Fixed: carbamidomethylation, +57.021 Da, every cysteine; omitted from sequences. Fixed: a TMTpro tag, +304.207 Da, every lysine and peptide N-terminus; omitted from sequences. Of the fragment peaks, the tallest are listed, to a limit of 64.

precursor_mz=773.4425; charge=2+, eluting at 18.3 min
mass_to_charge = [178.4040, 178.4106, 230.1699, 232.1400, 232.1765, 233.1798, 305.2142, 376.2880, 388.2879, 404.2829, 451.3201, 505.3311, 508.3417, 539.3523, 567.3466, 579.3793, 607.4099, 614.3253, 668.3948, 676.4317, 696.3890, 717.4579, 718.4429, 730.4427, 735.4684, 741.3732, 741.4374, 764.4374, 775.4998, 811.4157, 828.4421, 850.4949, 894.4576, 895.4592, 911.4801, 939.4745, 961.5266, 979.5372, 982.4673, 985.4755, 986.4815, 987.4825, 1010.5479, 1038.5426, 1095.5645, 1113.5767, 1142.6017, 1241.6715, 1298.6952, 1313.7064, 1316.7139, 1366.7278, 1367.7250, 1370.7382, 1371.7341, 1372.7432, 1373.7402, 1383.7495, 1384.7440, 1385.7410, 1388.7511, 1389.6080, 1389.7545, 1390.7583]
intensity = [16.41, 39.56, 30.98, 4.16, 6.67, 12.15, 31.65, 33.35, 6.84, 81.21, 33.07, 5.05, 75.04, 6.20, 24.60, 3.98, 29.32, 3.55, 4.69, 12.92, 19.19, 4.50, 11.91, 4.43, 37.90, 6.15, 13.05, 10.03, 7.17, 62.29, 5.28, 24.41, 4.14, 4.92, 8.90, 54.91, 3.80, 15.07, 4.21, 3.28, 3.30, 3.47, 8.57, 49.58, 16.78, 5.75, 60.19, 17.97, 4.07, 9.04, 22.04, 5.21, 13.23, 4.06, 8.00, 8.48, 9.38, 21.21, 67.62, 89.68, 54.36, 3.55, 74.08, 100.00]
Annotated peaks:
  305.21 cleaved tag
  376.29 a(1)
  404.28 b(1)
  451.32 y(1)
  508.34 y(2)
  539.35 a(2)
  567.35 b(2)
  607.41 y(3)
  668.39 a(3)
  696.39 b(3)
  717.46 y(4)-H2O
  718.44 y(4)-NH3
  735.47 y(4)
  764.44 precursor-H2O^2+
  811.42 b(4)
  850.49 y(5)
  911.48 a(5)
  939.47 b(5)
  961.53 y(6)-H2O
  979.54 y(6)
  1010.55 a(6)
  1038.54 b(6)
  1095.56 b(7)
  1142.60 y(7)
Proposed peptides:
* VYEDQVGK: high, 99%
Calculated mass: 1544.8696 Da | Share of listed intensity explained: 50% | Bonds covered: 7 of 7 | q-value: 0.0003 | Protein match: ER membrane protein complex subunit 1 (EMC1, Q8N766) | Measured neutral mass: 1544.870 Da | Cleavage: one end was not made by the enzyme | Residues whose order the peaks leave open: none

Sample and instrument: Sampled organism(s): Homo sapiens. Experimental condition: strain: HCT116; material: cell lysate; extract: soluble fraction after 48-58 °C heat gradient; multiplexed treatments: water control, O-acetyl-ADP-ribose, ADP-ribose, nicotinamide, NAD, AMP (1 mM each). The digestion used trypsin. Spectra were recorded on Orbitrap Fusion Lumos using HCD fragmentation.